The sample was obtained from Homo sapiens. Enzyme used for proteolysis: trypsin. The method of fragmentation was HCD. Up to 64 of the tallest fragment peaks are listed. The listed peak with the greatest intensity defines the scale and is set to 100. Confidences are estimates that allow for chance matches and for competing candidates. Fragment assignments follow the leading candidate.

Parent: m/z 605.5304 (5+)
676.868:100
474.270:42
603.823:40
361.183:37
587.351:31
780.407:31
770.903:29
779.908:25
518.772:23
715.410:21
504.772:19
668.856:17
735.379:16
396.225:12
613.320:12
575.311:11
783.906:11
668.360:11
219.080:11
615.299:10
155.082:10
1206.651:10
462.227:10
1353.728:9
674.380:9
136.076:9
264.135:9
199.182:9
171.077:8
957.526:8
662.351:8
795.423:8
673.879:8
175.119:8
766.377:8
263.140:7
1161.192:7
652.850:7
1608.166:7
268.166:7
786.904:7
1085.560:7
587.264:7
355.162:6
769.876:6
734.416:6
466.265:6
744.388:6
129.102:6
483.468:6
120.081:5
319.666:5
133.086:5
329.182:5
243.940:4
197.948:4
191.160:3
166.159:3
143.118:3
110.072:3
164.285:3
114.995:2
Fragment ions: y1 = 175.119, y3 = 361.183, y4 = 474.270, y5 = 587.351, y6 = 715.410, y9 = 1085.560, y12++ = 676.868, b6 = 615.299, b10++ = 462.227, b11++ = 518.772, b12++ = 575.311, b13++ = 603.823, b16++ = 744.388, b17++ = 779.908, y12-NH3++ = 668.360, b2-H2O = 155.082, b16-H2O++ = 735.379, b17-H2O++ = 770.903, internal PGL = 268.166, internal PGLQ = 396.225, internal PPSAI = 466.265, immonium H = 110.072, y12-NH3++ iso1 = 668.856, b17++ iso1 = 780.407
Best candidate: ATHHPAPGPGLLGPPSAIPGLQNQQLLGER (prob. 0.99)
Mods: none | Precursor error: +1.8 ppm | Matched intensity: 66% | From protein: Voltage-dependent L-type calcium channel subunit beta-3 (CACNB3, P54284) | Species: Homo sapiens | Precursor neutral mass: 3022.616 Da